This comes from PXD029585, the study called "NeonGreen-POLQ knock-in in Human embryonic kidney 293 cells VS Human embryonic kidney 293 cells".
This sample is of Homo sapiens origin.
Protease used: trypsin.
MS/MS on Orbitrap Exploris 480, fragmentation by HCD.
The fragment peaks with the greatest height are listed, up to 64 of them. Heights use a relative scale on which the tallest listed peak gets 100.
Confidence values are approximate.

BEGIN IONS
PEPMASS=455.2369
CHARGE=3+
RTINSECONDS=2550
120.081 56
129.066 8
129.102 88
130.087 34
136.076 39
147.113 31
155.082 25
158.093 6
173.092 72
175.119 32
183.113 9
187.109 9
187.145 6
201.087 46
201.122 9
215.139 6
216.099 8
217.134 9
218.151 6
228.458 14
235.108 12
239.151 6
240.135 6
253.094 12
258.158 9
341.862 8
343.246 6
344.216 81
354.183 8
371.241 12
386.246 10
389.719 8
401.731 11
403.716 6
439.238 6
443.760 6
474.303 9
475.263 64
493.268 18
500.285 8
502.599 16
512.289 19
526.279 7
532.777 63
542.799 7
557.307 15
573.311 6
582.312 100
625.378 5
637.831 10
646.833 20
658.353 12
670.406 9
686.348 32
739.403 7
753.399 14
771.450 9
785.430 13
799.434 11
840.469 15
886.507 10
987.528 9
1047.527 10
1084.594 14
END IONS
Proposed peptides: {"AEVDFDGRVVTR": "99%"}
PTMs: none; Monoisotopic mass: 1362.6892 Da; Explained intensity: 51%; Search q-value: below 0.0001; From protein: Proton-coupled zinc antiporter SLC30A9, mitochondrial (SLC30A9, Q6PML9); Position in protein: 492-503; Species: Homo sapiens; Measured neutral mass: 1362.689 Da; Stretches of unproven order: G7-R8, V9-T11
Interpreted peaks:
175.119	y1
474.303	y4
344.216	y6^2
401.731	y7^2
475.263	y8^2
532.777	y9^2
582.312	y10^2
646.833	y11^2
201.087	b2
158.093	y1-17
258.158	y2-18
670.406	y6-17
785.430	y7-17
1047.527	y9-17
573.311	y10-18^2
637.831	y11-18^2
173.092	a2
183.113	internal VT-18
201.122	internal VT
120.081	immonium F